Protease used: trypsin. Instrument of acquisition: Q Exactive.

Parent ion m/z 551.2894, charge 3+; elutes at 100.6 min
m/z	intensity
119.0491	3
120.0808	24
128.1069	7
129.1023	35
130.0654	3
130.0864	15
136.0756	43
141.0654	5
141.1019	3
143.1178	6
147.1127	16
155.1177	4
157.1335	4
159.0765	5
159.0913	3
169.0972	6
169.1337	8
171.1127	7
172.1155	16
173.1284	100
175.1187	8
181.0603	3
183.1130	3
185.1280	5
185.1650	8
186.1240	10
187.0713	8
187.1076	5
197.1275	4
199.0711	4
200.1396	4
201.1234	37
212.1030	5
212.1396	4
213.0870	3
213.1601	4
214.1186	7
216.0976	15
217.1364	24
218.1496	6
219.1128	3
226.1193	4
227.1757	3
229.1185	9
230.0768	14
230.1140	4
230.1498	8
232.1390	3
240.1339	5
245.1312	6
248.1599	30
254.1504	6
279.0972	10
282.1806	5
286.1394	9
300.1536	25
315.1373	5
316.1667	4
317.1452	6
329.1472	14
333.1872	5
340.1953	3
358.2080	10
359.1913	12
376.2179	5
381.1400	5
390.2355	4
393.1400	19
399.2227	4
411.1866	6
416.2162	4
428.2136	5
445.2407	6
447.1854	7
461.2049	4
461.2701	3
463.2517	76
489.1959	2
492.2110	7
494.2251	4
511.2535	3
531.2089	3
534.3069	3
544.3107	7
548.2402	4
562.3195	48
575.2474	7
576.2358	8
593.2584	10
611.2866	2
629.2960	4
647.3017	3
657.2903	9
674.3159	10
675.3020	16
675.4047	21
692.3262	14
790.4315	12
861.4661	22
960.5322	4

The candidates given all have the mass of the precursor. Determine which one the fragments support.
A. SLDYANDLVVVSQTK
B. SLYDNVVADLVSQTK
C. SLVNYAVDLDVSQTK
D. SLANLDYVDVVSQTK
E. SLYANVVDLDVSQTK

Candidate B: SLYDNVVADLVSQTK. The number of matched b and y ions is 6 for A, 12 for B, 7 for C, 6 for D and 7 for E.

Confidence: confident, 99%
Annotation: y1-H2O at 129.1023 | y1-NH3 at 130.0864 | imm. Y at 136.0756 | internal VA-CO at 143.1178 | y1 at 147.1127 | internal AD-CO at 159.0765 | internal VS-H2O at 169.0972 | internal VA at 171.1127 | a2 at 173.1284 | b2-H2O at 183.1130 | internal LV-CO at 185.1650 | internal NV-CO at 186.1240 | internal AD at 187.0713 | internal VS at 187.1076 | b2 at 201.1234 | internal QT-H2O at 212.1030 | internal LV at 213.1601 | internal NV at 214.1186 | internal SQ at 216.0976 | internal DL at 229.1185 | internal DN at 230.0768 | internal QT at 230.1140 | y2-H2O at 230.1498 | y2 at 248.1599 | internal YD at 279.0972 | internal VAD at 286.1394 | internal ADL at 300.1536 | internal SQT at 317.1452 | internal DNV at 329.1472 | y3-H2O at 358.2080 | y3-NH3 at 359.1913 | y3 at 376.2179 | internal YDN at 393.1400 | internal VADL at 399.2227 | internal VSQT at 416.2162 | internal DNVV at 428.2136 | y4-H2O at 445.2407 | b4-H2O at 461.2049 | y4 at 463.2517 | internal YDNV at 492.2110 | y5-H2O at 544.3107 | y5 at 562.3195 | b5-H2O at 575.2474 | b5-NH3 at 576.2358 | b5 at 593.2584 | b6-H2O at 674.3159 | b6-NH3 at 675.3020 | y6 at 675.4047 | b6 at 692.3262 | y7 at 790.4315 | y8 at 861.4661 | y9 at 960.5322